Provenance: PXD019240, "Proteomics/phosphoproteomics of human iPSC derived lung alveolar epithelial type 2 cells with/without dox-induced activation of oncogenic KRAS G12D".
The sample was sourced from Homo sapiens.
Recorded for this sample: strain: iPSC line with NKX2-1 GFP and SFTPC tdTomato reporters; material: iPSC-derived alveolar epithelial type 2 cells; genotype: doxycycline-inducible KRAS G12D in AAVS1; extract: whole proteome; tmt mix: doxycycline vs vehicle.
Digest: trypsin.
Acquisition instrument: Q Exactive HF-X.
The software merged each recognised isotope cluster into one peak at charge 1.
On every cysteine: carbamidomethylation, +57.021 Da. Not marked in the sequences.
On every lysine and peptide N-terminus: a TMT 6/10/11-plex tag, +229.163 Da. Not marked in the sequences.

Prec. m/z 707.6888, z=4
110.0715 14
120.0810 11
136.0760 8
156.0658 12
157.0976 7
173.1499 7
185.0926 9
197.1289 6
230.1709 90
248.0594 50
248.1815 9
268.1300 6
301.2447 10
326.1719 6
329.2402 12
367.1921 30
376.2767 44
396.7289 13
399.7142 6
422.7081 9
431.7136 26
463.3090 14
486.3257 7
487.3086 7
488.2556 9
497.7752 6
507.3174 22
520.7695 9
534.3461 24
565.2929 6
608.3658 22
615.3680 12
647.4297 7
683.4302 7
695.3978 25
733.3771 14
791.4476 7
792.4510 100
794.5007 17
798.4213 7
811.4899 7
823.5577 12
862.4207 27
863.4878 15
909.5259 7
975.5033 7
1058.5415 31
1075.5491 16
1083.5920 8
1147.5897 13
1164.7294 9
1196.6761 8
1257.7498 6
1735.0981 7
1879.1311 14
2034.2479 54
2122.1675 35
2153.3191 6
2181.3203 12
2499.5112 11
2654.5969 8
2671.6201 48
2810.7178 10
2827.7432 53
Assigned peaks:
- y(1), 376.2767
- y(2), 463.3090
- y(3), 534.3461
- y(4), 647.4297
- y(5), 794.5007
- y(6), 909.5259
- y(16), 2499.5112
- b(1), 329.2402
- b(3), 823.5577
- b(6), 1164.7294
- b(9), 1735.0981
- b(12), 2034.2479
- b(13), 2181.3203
- a(1), 301.2447
- a(13), 2153.3191
- p, 2827.7432
- imm H, 110.0715
- imm F, 120.0810
- tag ion, 230.1709
Putative peptide: VHKINNVNKALDFIASK
Confidence in the match: near certain, 99%
PTMs: only the fixed ones | Theoretical neutral mass: 2826.7255 Da | Bond coverage: 10 of 16 | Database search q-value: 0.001 | Protein: Alpha-actinin-4 (ACTN4, O43707) | Residues: 106-122 | Taxon: Homo sapiens